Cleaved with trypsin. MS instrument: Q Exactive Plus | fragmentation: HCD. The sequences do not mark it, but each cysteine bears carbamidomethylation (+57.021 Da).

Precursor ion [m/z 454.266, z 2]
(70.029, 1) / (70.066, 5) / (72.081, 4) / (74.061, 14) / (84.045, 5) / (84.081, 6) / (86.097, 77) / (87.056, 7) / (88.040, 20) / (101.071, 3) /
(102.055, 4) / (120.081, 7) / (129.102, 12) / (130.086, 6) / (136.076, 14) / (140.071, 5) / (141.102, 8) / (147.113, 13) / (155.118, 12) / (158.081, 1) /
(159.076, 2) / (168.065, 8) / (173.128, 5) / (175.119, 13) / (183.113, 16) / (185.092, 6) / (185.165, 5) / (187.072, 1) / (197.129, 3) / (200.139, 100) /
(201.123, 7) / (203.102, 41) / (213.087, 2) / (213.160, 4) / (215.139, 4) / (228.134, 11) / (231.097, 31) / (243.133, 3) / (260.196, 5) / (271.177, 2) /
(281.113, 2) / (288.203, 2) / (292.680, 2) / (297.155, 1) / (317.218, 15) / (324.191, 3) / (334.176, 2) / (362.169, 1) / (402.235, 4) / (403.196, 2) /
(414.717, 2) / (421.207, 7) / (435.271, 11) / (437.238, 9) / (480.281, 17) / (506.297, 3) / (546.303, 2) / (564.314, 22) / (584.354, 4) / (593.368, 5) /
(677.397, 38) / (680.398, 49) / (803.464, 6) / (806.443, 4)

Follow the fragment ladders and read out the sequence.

The precursor is at m/z 454.266, its charge is 2+, and its neutral mass is 906.517 Da.

y ladder (C-terminus first), start = water + proton (19.018):
y1 147.113: +128.095 = K
y2 260.196: +113.083 = L/I
y3 317.218: +57.022 = G
y4 480.281: +163.063 = Y
y5 593.368: +113.087 = L/I
y6 680.398: +87.030 = S
From the final y ion to the whole peptide (MH+): 227.13 = a mass that would fit A + R, or L/I + N, or Q + V

These singly charged ions give only part of the sequence: (227.13 Da)SLYGLK. Leu and Ile weigh the same, so both are written L.

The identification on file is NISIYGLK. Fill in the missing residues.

227.13 = NI (calculated 227.127)
The peptide's calculated mass is 906.517 Da.

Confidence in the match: near certain
Assigned peaks: 84.081: imm. K-NH3 | 86.097: imm. L/I | 87.056: a1 | 129.102: y1-H2O | 130.086: y1-NH3 | 136.076: imm. Y | 147.113: y1 | 173.128: int IS-CO | 183.113: int IS-H2O | 200.139: a2 | 201.123: int IS | 228.134: b2 | 260.196: y2 | 297.155: b3-H2O | 317.218: y3 | 334.176: int IYG | 421.207: int SIYG | 480.281: y4 | 593.368: y5 | 680.398: y6